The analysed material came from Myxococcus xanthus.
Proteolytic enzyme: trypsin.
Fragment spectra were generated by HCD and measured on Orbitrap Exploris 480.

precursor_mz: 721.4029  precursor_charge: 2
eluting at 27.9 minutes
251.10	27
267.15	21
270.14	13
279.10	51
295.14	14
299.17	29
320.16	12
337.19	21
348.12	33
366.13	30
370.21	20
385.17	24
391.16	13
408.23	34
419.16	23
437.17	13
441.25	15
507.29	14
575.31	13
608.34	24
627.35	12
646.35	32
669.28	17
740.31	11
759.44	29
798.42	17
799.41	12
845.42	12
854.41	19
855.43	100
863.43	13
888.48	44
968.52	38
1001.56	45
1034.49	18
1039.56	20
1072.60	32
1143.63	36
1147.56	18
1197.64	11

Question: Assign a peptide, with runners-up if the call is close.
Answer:
* AVQAALEIAETGLR [firm, 99%]

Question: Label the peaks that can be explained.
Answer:
299.17  b3
370.21  b4
441.25  b5
575.31  y5
627.35  y12-H2O++
646.35  y6
759.44  y7
888.48  y8
1001.56  y9
1072.60  y10
1143.63  y11

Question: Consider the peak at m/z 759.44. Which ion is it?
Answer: The annotation at m/z 759.44 is y7, which stands for the last 7 residues (IAETGLR), charge 1+.

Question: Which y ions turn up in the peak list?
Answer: y5, y6, y7, y8, y9, y10 and y11.

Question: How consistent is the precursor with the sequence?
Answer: -1.7 ppm, based on a calculated m/z of 721.4041.

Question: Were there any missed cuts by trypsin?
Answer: None present.